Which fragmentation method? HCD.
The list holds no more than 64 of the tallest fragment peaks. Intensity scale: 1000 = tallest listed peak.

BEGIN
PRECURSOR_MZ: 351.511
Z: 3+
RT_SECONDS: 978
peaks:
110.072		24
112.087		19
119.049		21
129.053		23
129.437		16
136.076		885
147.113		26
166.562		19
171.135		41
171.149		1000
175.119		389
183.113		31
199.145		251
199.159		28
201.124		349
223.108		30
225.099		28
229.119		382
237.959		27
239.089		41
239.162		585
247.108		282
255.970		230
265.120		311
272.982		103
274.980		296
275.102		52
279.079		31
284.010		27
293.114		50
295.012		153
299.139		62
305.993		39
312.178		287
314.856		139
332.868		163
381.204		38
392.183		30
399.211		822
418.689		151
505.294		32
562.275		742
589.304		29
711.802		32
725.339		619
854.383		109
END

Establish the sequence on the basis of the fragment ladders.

In neutral form, the 3+ precursor at m/z 351.511 has a mass of 1051.511 Da.

y series, read from the C-terminus, beginning at water plus a proton (19.018):
y1 175.119: +156.101 = R
y2 312.178: +137.059 = H
y3 399.211: +87.033 = S
y4 562.275: +163.064 = Y
y5 725.339: +163.064 = Y
y6 854.383: +129.044 = E
Delta mass, final y ion to intact peptide (MH+): 198.14 = maybe V + V

The steps fix [198.14 Da]EYYSHR, where a mass stands for residues that they leave open.

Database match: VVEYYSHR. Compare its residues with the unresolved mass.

198.14 = VV (calculated 198.137)
Total: 1051.509 Da calculated, 1051.511 Da from the precursor.

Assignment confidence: very strong, 99%
Peak identities:
y1 175.119
y2 312.178
y3 399.211
y4 562.275
y5 725.339
y6 854.383
b2 199.145
y3-H2O 381.204
y6-H2O++ 418.689
a2 171.149
VE-CO internal 201.124
SH internal 225.099
VE internal 229.119
EY-CO internal 265.120
EY-H2O internal 275.102
EY internal 293.114
VEY internal 392.183
immonium H 110.072
immonium R-NH3 112.087
immonium Y 136.076